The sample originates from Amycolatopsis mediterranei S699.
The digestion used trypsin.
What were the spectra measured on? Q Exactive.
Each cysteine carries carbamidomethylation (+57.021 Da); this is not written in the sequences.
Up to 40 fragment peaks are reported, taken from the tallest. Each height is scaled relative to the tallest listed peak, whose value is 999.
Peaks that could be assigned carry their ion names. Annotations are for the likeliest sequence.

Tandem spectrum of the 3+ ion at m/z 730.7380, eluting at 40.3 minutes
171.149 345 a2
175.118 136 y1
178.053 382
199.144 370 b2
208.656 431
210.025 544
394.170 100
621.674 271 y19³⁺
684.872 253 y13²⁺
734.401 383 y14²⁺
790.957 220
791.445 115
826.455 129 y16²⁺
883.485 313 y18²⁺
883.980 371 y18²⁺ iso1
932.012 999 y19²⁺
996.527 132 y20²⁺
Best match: VVEPGGALVAQAGIRPGTVQDR, 0.90
Calculated monoisotopic mass: 2189.1917 Da | Precursor mass error: +0.2 ppm | Share of listed intensity explained: 67% | Cleavages seen: 7 of 21 | Protein match: NADH-quinone oxidoreductase subunit N (nuoN, A0A9R0NR09) | Protein positions: 115-136 | Protein's organism: Amycolatopsis mediterranei | Measured neutral mass: 2189.192 Da